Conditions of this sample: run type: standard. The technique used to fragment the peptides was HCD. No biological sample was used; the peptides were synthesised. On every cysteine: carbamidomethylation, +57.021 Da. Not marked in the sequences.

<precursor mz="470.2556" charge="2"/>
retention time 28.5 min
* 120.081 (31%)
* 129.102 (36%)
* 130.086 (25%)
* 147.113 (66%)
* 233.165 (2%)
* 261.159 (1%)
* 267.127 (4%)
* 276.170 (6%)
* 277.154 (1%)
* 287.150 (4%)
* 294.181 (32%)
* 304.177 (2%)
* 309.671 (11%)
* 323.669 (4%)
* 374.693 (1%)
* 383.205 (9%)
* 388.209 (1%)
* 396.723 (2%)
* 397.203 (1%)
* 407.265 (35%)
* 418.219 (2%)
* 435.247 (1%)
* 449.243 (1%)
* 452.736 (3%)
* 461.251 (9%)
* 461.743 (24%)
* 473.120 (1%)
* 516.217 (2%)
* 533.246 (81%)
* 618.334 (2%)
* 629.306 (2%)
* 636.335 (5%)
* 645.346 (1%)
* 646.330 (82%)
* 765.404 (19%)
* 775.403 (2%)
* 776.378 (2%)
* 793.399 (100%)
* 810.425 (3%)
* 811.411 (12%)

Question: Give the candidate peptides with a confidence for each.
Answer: {"FRNDLFK": "99%"}

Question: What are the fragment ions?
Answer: 120.081 F immonium | 129.102 y1-H2O | 130.086 y1-NH3 | 147.113 y1 | 233.165 int. LF-CO | 261.159 int. LF | 267.127 b4++ | 276.170 y2-H2O | 277.154 y2-NH3 | 287.150 b2-NH3 | 294.181 y2 | 304.177 b2 | 323.669 b5++ | 388.209 y6-NH3++ | 396.723 y6++ | 397.203 b6++ | 407.265 y3 | 418.219 b3 | 461.251 p-H2O++ | 461.743 p-NH3++ | 516.217 b4-NH3 | 533.246 b4 | 618.334 a5 | 629.306 b5-NH3 | 636.335 y5 | 646.330 b5 | 765.404 a6 | 776.378 b6-NH3 | 793.399 b6